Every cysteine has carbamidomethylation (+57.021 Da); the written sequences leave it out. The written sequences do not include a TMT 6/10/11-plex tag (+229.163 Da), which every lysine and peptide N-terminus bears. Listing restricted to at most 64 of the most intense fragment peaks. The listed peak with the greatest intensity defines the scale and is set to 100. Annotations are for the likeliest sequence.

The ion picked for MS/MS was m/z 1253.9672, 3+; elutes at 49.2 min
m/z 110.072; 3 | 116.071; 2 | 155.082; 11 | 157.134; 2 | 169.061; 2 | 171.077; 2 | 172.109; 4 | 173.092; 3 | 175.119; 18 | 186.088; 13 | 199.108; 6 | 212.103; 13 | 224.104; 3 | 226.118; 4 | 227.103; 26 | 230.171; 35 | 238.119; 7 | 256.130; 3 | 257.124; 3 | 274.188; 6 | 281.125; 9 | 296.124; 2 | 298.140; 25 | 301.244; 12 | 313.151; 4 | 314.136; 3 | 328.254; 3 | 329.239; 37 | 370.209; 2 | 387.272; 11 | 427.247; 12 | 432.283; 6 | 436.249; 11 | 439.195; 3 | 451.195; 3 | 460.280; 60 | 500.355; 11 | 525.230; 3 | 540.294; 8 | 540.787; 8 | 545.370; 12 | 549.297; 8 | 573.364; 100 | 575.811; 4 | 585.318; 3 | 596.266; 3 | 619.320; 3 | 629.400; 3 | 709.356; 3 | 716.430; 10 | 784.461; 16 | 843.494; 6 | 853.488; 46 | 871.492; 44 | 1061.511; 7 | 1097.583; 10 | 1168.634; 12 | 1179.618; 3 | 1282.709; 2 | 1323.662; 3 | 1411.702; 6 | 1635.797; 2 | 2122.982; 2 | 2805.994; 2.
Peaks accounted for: y1 175.119; y2 274.188; y3 387.272; y4 500.355; y5 629.400; y6 716.430; y7 853.488; y7^2 427.247; y11 1179.618; y13 1323.662; y17 1635.797; y23^2 1061.511; b1 329.239; b2 460.280; b3 573.364; b5 784.461; b6 871.492; b8 1097.583; b9 1168.634; a1 301.244; a2 432.283; a3 545.370; a6 843.494; internal PG 155.082; internal AT 173.092; internal GQ 186.088; internal TP 199.108; internal PN 212.103; internal PGA 226.118; internal PE 227.103; internal TPG-H2O 238.119; internal TPG 256.130; internal GQA 257.124; internal SPE-H2O 296.124; internal PEA 298.140; internal PGAS 313.151; internal SPE 314.136; internal ALGQ 370.209; internal PNSPE 525.230; internal PNSPEA 596.266; H immonium 110.072; whole tag 230.171
Top candidate: VMLPNSPEALGQATPGTSSGPGASSGPGGDHSELIVR 99%
Modified residues: only the fixed ones
Calculated mass: 3758.8737 Da
Protein's organism: Mus musculus
Precursor neutral mass: 3758.880 Da

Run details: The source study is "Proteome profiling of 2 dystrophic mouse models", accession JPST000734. Organism of origin: Mus musculus. Sample details: strain: C57BL/6 background; material: tibialis anterior muscle; health: mixed: healthy and Duchenne muscular dystrophy models; time: 80 weeks of age; multiplexed genotypes: wild type, mdx, mdx52 (3 mice each); fraction: IEF fraction 53. Digestion of the proteins employed trypsin. Instrument: Q Exactive, HCD.